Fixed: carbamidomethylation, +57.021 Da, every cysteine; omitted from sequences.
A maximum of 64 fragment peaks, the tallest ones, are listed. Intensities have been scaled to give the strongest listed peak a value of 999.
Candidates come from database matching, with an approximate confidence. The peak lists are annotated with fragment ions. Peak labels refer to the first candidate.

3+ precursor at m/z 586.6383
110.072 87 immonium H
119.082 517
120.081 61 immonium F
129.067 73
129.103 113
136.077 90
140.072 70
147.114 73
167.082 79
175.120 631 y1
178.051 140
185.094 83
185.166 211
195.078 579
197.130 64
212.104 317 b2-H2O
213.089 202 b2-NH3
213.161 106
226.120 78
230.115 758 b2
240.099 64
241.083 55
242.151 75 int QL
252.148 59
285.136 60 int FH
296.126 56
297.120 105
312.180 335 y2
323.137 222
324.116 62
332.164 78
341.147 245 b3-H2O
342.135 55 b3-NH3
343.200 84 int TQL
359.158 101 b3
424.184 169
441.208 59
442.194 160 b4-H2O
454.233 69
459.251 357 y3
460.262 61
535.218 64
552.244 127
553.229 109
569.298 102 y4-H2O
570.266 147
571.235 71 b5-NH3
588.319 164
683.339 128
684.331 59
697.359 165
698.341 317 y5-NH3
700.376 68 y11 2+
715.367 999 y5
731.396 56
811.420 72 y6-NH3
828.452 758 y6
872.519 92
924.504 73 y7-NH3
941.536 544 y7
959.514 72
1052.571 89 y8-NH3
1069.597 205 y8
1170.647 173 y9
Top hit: TQETQTQLLQQFHR
Probability correct: 0.99
Modified residues: none | Molecular formula: C75H120N24O25 | Theoretical neutral mass: 1756.8856 Da | Mass error: +4.2 ppm | Share of listed intensity explained: 61% | Bond coverage: 10 of 13 | Organism: Homo sapiens | Order not fixed by the main ion series: T1-Q2, T4-Q5

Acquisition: Organism(s): Homo sapiens. For these spectra the fragmentation method was HCD.